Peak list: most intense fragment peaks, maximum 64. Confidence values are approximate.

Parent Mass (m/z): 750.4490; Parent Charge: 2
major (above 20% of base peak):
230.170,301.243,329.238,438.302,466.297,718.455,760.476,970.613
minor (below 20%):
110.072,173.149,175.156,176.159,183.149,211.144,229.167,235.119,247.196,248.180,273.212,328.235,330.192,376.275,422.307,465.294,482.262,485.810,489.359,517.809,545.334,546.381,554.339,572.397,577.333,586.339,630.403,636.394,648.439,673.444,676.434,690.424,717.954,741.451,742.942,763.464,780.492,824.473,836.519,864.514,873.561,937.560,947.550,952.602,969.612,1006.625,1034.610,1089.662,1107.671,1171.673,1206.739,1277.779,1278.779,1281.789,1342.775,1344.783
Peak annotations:
376.275	y1
489.359	y2
636.394	y3
824.473	y5
937.560	y6
1034.610	y7
517.809	y7 2+
1171.673	y8
586.339	y8 2+
329.238	b1
466.297	b2
676.434	b4
763.464	b5
864.514	b6
572.397	y3-CH4SO
673.444	y4-CH4SO
760.476	y5-CH4SO
873.561	y6-CH4SO
970.613	y7-CH4SO
485.810	y7-CH4SO 2+
1107.671	y8-CH4SO
554.339	y8-CH4SO 2+
577.333	y8-H2O 2+
545.334	b3-H2O
947.550	b7-CH4SO
301.243	a1
438.302	a2
648.439	a4
836.519	a6
718.455	prec-CH4SO 2+
741.451	prec-H2O 2+
110.072	H immonium
230.170	whole tag
Leading candidate: [+229.1629]-VHPISTM[+15.9949]IK[+229.1629]
Estimated confidence: 0.99
Mods: a TMT 6/10/11-plex tag on the N-terminus, oxidation on M7 and a TMT 6/10/11-plex tag on K9
Molecular formula: C62[13C]8H120N14[15N]2O17S
Explained intensity: 79%
Residues whose order the peaks leave open: none

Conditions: Taxonomy: Equus caballus. Experimental condition: strain: Warmblood; material: gluteus medius muscle; mixed groups: myofibrillar myopathy and control horses in one TMT10 set; extract: RIPA buffer protein extract, tryptic peptides. Proteins were subjected to digestion with trypsin. MS instrument: Q Exactive HF.